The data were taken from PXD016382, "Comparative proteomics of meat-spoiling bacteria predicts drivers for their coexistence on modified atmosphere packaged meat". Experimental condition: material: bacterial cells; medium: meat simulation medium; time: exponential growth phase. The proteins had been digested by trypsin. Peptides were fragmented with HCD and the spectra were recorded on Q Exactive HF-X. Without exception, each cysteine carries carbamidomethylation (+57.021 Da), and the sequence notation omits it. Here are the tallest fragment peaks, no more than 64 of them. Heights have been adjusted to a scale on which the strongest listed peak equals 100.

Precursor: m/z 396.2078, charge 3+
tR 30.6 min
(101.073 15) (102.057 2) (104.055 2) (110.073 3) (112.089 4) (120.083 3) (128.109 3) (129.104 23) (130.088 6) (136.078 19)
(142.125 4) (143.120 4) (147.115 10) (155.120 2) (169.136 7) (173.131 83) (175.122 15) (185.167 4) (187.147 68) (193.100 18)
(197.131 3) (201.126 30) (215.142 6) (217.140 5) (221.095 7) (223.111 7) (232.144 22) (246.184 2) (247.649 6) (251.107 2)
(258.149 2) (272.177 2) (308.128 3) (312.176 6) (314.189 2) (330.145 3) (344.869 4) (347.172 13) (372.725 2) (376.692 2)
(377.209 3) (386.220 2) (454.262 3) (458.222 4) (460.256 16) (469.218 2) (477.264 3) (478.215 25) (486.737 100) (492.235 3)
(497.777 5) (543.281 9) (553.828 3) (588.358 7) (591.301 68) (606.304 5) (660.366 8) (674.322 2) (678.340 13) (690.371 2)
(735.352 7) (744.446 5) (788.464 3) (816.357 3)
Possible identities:
#1 TIGYEEYRR (prob. 0.99)
Modified residues: none
Share of listed intensity explained: 35%
Backbone bonds with an ion: 6 of 8
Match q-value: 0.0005
Taxon: Brochothrix thermosphacta
Observed mass: 1185.602 Da
Stretches of unproven order: Y7-R8
Interpreted peaks: 102.057 (immonium E) | 112.089 (immonium R-NH3) | 136.078 (immonium Y) | 175.122 (y1) | 187.147 (a2) | 197.131 (b2-H2O) | 215.142 (b2) | 247.649 (y3++) | 376.692 (y5++) | 458.222 (y6++) | 477.264 (y3-NH3) | 486.737 (y7++) | 543.281 (y8++) | 606.304 (y4-NH3) | 735.352 (y5-NH3)